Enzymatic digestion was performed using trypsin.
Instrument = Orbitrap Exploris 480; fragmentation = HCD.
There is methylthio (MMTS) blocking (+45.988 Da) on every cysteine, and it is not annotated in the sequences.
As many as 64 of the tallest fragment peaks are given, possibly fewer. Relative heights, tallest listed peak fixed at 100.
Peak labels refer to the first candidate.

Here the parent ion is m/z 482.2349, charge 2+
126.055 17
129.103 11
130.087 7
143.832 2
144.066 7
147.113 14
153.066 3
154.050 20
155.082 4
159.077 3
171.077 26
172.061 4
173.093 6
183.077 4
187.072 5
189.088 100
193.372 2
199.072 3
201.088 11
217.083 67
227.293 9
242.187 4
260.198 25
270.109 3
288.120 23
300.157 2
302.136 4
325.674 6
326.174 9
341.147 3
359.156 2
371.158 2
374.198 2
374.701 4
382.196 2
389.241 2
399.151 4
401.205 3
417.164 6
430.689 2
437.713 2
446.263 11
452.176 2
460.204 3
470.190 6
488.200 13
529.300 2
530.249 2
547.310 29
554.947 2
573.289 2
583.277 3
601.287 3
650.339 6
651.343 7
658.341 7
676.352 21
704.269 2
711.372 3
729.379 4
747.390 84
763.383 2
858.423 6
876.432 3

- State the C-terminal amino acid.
  Lysine (K).

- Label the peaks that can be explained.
  y1 +K (147.113); y2 +I (260.198); y3 +E (389.241); y4 +G (446.263); y5 +T (547.310); y6 +E (676.352); y7 +A (747.390); y7²⁺ (374.198); y8 +Q[Deamidated] (876.432); b2 +SQ[Deamidated] (217.083); b3 +A (288.120); b4 +E (417.164); b7 +TGE (704.269); y1-H2O (129.103); y1-NH3 (130.087); y2-H2O (242.187); y5-H2O (529.300); y6-H2O (658.341); y7-H2O (729.379); y8-H2O (858.423); b2-H2O (199.072); b3-H2O (270.109); b4-H2O (399.151); a2 (189.088); TG internal (159.077); Q[Deamidated]A-CO internal (173.093); GE internal (187.072); Q[Deamidated]A internal (201.088); GEI internal (300.157); AET internal (302.136); AETG internal (359.156); TGEI internal (401.205)

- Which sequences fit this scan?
  SQ[Deamidated]AETGEIK
Posterior probability: 99%

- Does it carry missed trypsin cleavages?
  Missed cleavages: none.

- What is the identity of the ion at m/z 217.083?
  At m/z 217.083 the ion is b2, which denotes the first 2 residues (SQ), charge 1+.

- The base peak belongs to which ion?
  The ion a2 accounts for m/z 189.088: the first 2 residues (SQ), charge 1+, minus CO.